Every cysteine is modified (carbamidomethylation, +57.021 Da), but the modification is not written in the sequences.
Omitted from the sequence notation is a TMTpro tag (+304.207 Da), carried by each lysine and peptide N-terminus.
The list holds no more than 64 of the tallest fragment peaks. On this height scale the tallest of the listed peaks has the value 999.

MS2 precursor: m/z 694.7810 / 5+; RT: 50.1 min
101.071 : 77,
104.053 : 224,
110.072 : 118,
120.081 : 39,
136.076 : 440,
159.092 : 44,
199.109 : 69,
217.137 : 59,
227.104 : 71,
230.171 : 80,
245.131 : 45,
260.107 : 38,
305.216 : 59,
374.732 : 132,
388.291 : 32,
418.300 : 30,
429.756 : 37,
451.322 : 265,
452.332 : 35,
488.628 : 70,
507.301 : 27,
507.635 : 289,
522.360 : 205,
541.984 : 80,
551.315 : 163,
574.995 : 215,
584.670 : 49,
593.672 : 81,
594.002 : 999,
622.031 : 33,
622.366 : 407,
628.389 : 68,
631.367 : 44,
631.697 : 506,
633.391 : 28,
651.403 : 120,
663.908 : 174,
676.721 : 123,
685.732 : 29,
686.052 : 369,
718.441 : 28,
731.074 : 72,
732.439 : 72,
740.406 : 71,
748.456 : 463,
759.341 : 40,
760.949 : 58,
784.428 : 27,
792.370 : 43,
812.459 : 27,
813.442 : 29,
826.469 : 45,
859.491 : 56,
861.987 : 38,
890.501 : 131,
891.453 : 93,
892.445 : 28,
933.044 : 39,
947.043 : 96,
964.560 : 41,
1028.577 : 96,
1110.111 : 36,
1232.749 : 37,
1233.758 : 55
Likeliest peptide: KQYVGAAHGMAGIYYMLMQPEAK (0.99)
Molecular formula: C139[13C]21H252N32[15N]6O40S3
Calculated mass: 3468.8542 Da
Precursor error: +4.2 ppm
Intensity explained: 78%
Bonds covered: 14 of 22
Source protein: LanC-like protein 2 (Lancl2, Q9JJK2)
Species: Mus musculus
Measured neutral mass: 3468.869 Da
Marked peaks:
451.322: y1
522.360: y2
651.403: y3
748.456: y4
374.732: y4^2+
628.389: b6^2+
663.908: b7^2+
732.439: b8^2+
488.628: b8^3+
760.949: b9^2+
507.635: b9^3+
826.469: b10^2+
551.315: b10^3+
861.987: b11^2+
574.995: b11^3+
890.501: b12^2+
594.002: b12^3+
947.043: b13^2+
631.697: b13^3+
1028.577: b14^2+
686.052: b14^3+
1110.111: b15^2+
740.406: b15^3+
633.391: y3-H2O
859.491: y5-NH3
429.756: y5-H2O^2+
199.109: internal PE-CO
217.137: internal ML-CO
227.104: internal PE
245.131: internal ML
260.107: internal MQ
101.071: immonium Q
104.053: immonium M
110.072: immonium H
136.076: immonium Y
305.216: tag ion

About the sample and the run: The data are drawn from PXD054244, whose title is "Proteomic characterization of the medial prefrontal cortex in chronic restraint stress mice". The sample comes from Mus musculus. Recorded for this sample: material: medial prefrontal cortex. The digest was prepared with trypsin. Instrument used: Orbitrap Fusion Lumos.